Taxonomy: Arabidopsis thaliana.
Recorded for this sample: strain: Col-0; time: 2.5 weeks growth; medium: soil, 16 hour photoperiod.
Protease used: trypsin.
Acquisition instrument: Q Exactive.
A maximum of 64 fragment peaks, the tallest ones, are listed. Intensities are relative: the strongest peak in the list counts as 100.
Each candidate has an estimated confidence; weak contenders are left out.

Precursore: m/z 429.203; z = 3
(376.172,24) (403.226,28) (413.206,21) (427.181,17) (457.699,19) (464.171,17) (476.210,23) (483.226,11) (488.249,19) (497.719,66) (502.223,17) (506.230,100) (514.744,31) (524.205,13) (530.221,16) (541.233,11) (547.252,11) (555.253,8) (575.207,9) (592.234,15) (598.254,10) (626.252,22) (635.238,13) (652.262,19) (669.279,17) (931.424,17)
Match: AWPYVQNDLR plus an aluminium ion in place of three protons (+23.958 Da), site not determined
Confidence: 0.90
Peak labels:
- 427.18: y3
- 541.23: y4
- 669.28: y5
- 931.42: y7
- 514.74: y8^2
- 524.21: y4-NH3
- 652.26: y5-NH3
- 376.17: y6-NH3^2
- 457.70: y7-NH3^2
- 506.23: y8-NH3^2
- 488.25: internal PYVQ